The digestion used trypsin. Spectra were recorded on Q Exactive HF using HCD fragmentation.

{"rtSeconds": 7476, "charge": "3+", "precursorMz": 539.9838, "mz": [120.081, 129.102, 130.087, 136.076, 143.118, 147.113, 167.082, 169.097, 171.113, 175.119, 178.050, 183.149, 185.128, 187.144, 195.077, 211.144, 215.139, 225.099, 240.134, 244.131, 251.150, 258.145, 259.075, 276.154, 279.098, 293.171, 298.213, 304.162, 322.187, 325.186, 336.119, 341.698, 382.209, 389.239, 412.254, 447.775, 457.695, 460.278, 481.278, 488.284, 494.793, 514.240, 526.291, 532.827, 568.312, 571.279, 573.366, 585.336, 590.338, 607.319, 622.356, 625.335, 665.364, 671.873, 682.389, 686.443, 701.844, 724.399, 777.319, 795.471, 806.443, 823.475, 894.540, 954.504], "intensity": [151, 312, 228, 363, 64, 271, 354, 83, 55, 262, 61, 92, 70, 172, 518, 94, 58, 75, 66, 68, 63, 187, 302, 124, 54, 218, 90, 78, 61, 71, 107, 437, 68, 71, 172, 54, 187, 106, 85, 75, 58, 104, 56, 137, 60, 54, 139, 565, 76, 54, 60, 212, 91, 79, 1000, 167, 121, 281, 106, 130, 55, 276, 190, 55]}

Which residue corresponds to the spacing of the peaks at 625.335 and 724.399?
Peak-to-peak difference 99.064; matches valine (V), residue mass 99.068.

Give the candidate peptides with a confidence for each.
KDPLNGVVLPPALER (prob. 99%)

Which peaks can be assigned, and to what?
682.389 is y6; 585.336 is y5; 341.698 is y6++; 724.399 is b7; 823.475 is b8; 175.119 is y1; 293.171 is y5++; 625.335 is b6; 894.540 is y8; 795.471 is y7; 211.144 is int. PL; 183.149 is int. PL-CO; 665.364 is y6-NH3; 481.278 is int. PLNGV; 169.097 is int. PA; 304.162 is y2; 488.284 is y4; 389.239 is y7-H2O++; 325.186 is int. PLN; 185.128 is int. AL; 244.131 is b2; 382.209 is int. PLNG; 568.312 is b5; 806.443 is b8-NH3; 607.319 is b6-H2O; 447.775 is y8++

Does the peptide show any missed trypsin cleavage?
n = 1; after K1.

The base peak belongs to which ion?
Ion: y6. m/z: 682.389. Corresponds to the last 6 residues (PPALER), charge 1+.